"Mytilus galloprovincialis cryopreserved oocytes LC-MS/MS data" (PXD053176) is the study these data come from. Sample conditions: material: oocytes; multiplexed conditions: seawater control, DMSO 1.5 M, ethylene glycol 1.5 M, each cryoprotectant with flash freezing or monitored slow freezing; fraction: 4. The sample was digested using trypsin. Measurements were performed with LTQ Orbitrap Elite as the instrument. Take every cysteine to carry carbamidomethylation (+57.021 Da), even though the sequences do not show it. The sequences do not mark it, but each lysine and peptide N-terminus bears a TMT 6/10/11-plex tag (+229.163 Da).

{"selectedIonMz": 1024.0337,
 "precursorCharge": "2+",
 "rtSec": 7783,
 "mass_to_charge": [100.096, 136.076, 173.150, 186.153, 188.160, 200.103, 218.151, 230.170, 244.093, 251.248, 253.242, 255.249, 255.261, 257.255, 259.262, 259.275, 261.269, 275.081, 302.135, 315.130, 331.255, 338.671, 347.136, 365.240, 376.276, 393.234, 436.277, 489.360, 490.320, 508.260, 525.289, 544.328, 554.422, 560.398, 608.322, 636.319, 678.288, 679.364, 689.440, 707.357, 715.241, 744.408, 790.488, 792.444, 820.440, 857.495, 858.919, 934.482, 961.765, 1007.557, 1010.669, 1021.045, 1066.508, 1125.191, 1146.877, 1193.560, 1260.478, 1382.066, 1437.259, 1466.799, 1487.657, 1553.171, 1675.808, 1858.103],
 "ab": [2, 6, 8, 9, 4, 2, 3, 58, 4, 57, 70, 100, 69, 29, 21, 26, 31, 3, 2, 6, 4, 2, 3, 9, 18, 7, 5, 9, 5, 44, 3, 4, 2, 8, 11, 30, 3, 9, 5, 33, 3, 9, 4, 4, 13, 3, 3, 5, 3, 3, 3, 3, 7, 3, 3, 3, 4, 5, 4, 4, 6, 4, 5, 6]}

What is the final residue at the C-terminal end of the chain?
It is lysine (K).

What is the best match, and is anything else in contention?
YDQAINCYTEAIK (confidence 99%)

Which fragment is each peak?
immonium Y: 136.076
tag ion: 230.170
internal-TEA: 302.135
internal-DQA: 315.130
a1: 365.240
y1: 376.276
b1: 393.234
y2: 489.360
b2: 508.260
y3: 560.398
a3: 608.322
b3: 636.319
a4: 679.364
y4: 689.440
b4: 707.357
y5: 790.488
a5: 792.444
b5: 820.440
b6: 934.482
b10: 1487.657

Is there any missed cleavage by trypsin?
None present.

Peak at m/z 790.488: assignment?
That peak, m/z 790.488, is y5: the last 5 residues (TEAIK), charge 1+.

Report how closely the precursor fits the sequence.
Expected m/z 1024.0322; deviation +1.5 ppm.

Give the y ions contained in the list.
y1, y2, y3, y4 and y5.